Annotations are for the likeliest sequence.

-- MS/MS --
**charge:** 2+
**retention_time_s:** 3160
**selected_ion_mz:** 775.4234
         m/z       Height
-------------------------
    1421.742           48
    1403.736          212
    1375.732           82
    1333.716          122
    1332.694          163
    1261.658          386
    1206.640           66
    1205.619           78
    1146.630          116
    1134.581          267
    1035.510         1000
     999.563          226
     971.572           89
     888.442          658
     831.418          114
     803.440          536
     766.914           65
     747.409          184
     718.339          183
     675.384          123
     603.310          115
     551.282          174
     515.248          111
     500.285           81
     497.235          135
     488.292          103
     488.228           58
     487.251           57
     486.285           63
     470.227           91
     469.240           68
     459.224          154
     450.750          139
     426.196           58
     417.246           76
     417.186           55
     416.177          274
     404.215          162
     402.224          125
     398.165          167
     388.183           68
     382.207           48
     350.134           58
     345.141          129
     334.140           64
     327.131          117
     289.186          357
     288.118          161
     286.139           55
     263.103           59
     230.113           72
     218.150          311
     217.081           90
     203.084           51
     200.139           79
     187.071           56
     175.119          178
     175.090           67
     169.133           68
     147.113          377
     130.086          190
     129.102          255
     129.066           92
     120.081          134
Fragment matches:
y_1 147.113
y_2 218.150
y_3 289.186
y_4 404.215
y_5 551.282
y_7 747.409
b_5 675.384
b_6 803.440
b_6++ 402.224
b_7++ 450.750
b_8 999.563
b_8++ 500.285
b_9 1146.630
b_10 1261.658
b_11 1332.694
b_12 1403.736
y_1-H2O 129.102
y_1-NH3 130.086
y_2-H2O 200.139
y_10-NH3 1134.581
b_3-NH3 382.207
a_8 971.572
a_12 1375.732
precursor-NH3++ 766.914
internal DA 187.071
internal FD 263.103
internal FDA 334.140
internal PVFD 459.224
imm. F 120.081
What it could be:
  LREIYQPVFDAAK (prob. 99%)
Chemical formula: C72H112N18O20; Theoretical neutral mass: 1548.8300 Da; Mass error: +1.4 ppm; Intensity explained: 52%; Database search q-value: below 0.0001; Species: Paracoccus denitrificans; Order not shown by the fragments: L1-Y5

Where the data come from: Sample: Paracoccus denitrificans SD1. The sample: material: cells. The peptides result from digestion with trypsin. For these measurements the instrument was Orbitrap Exploris 480 and fragmentation was done by HCD.